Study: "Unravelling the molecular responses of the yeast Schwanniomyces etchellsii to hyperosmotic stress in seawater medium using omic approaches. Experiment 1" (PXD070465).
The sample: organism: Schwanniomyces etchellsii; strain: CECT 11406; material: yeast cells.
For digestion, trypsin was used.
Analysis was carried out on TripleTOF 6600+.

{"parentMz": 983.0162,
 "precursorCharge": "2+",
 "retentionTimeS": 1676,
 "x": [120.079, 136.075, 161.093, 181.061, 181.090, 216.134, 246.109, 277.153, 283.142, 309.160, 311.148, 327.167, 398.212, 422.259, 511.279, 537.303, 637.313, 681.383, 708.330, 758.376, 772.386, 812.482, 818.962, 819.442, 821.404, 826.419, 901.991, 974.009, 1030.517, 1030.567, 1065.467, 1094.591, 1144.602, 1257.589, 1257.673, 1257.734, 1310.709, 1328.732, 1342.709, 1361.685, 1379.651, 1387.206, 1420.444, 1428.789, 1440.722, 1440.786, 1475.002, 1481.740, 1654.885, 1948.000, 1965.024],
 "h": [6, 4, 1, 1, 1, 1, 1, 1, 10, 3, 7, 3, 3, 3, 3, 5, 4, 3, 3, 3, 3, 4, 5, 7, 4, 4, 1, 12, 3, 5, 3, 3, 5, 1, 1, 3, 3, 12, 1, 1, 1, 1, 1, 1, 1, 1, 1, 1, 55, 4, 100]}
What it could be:
1) YFPTQALNFAFKDKFK (prob. 0.99)
Modified residues: none | Error: -0.9 ppm | Bond coverage: 8 of 15 | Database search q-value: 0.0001
Peak annotations:
537.303	y4
812.482	y6
1030.567	y8
1144.602	y9
1328.732	y11
1654.885	y14
708.330	b6
821.404	b7
772.386	b13++
277.153	y2-NH3
1310.709	y11-H2O
818.962	y14-H2O++
819.442	y14-NH3++
283.142	a2
974.009	precursor-H2O++
1965.024	precursor
327.167	internal-PTQ
120.079	immonium F
136.075	immonium Y